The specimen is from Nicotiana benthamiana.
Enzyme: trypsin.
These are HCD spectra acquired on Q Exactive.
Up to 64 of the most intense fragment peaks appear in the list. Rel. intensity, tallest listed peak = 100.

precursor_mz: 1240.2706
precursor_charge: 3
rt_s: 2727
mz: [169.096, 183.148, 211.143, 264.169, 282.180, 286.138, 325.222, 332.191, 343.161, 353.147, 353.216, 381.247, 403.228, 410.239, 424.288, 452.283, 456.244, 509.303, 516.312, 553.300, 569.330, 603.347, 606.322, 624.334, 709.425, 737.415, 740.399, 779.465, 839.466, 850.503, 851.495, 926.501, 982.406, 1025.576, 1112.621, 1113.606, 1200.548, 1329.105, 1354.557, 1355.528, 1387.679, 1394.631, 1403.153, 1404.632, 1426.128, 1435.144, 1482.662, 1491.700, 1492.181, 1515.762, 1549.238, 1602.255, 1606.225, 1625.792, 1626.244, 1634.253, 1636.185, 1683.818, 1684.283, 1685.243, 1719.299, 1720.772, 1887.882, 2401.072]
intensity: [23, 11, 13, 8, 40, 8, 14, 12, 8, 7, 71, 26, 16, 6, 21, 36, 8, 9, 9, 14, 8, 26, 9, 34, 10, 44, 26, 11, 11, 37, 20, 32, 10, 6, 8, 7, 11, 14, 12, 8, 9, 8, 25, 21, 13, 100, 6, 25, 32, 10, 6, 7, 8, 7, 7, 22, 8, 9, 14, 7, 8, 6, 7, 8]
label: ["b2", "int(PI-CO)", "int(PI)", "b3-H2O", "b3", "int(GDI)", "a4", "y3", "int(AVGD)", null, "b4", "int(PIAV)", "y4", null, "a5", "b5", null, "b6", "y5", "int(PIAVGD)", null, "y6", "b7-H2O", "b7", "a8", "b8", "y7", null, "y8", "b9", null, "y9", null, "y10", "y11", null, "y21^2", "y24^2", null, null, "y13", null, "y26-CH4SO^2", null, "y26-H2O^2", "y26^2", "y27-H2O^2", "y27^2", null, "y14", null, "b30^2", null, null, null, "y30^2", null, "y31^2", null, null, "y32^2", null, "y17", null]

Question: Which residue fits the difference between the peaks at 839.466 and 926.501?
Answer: Here the gap is 87.035, a match for serine (S) with its residue mass of 87.032.

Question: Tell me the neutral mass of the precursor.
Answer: That works out to 3717.790 Da: (m/z − 1.00728) × 3.

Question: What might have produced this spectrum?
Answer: APIAVGDIIPDGTVSYFDEQDQM[+15.9949]QSVSVHSLAQGK
Reliability: 99%

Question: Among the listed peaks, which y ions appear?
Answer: y3, y4, y5, y6, y7, y8, y9, y10, y11, y13, y14, y17, y21, y24, y26, y27, y30, y31 and y32.

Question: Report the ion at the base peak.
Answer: The annotation at m/z 1435.144 is y26^2, which stands for the last 26 residues (PDGTVSYFDEQDQMQSVSVHSLAQGK), charge 2+.

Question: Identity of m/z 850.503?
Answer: m/z 850.503 = b9; the first 9 residues (APIAVGDII), charge 1+.